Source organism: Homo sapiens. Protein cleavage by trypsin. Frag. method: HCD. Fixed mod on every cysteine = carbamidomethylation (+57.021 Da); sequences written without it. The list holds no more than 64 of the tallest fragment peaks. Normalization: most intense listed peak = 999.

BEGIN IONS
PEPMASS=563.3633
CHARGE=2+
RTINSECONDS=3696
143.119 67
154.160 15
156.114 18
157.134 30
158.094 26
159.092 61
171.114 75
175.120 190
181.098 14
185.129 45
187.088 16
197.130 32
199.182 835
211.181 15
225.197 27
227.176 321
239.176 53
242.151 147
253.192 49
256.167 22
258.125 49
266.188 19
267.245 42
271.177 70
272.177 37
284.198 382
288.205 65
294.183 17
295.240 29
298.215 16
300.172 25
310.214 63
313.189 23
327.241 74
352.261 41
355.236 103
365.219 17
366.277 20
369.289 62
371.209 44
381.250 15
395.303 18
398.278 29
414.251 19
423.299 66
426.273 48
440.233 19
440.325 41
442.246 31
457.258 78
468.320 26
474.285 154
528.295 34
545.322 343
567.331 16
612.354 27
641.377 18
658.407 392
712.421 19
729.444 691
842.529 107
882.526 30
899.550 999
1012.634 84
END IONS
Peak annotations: 175.120 is y1, 288.205 is y2, 474.285 is y3, 545.322 is y4, 658.407 is y5, 729.444 is y6, 842.529 is y7, 899.550 is y8, 1012.634 is y9, 227.176 is b2, 284.198 is b3, 468.320 is b5, 158.094 is y1-NH3, 271.177 is y2-NH3, 457.258 is y3-NH3, 528.295 is y4-NH3, 641.377 is y5-NH3, 712.421 is y6-NH3, 882.526 is y8-NH3, 266.188 is b3-H2O, 199.182 is a2, 440.325 is a5, 143.119 is internal-LG-CO, 157.134 is internal-LA-CO, 171.114 is internal-LG, 185.129 is internal-LA, 242.151 is internal-GLA, 256.167 is internal-ALA, 258.125 is internal-AW, 272.177 is internal-WL-CO, 298.215 is internal-LAL, 300.172 is internal-WL, 355.236 is internal-LGLA, 371.209 is internal-LAW, 442.246 is internal-ALAW, 159.092 is immonium W
Top candidate: LLGLALAWLR
Probability correct: 99%
Other possibilities: none close
Modified residues: none
Precursor error: +4.5 ppm
Matched intensity: 87%
Organism: Homo sapiens
Precursor neutral mass: 1124.712 Da